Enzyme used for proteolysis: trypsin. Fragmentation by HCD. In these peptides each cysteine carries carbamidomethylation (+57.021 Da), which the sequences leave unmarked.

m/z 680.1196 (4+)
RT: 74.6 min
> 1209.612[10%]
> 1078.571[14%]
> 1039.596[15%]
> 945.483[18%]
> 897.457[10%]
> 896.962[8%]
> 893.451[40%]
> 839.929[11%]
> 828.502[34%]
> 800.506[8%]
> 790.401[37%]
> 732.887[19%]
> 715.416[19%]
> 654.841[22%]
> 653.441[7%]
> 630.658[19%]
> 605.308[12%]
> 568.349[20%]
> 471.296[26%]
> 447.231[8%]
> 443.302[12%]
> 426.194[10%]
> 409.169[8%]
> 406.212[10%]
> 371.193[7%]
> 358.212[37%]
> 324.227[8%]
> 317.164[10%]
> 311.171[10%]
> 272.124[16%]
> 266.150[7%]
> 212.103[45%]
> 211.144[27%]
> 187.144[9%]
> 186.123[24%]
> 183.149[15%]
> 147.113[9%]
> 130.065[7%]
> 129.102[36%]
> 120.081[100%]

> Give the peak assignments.
mz,ion
147.11,y1
406.21,y3
893.45,y7
447.23,y7++
1078.57,y9
1209.61,y10
605.31,y10++
654.84,y11++
732.89,y13++
790.40,y14++
839.93,y15++
896.96,y16++
945.48,y17++
630.66,y17+++
211.14,b2
324.23,b3
471.30,b4
568.35,b5
828.50,b7
1039.60,b9
129.10,y1-H2O
183.15,a2
443.30,a4
800.51,a7
186.12,int. GK
212.10,int. PN
272.12,int. VDG
311.17,int. PNV
317.16,int. MGK
358.21,int. PIF
371.19,int. VDGV
426.19,int. PNVD
715.42,int. PIFPLF
120.08,imm. F
897.46,y16++ 13C

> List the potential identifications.
- IPIFPLFPNVDGVVMGKPFKDMQK [near certain, 98%]

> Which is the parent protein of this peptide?
EF-hand calcium-binding domain-containing protein 3 (EFCAB3, Q8N7B9), residues 240 to 263.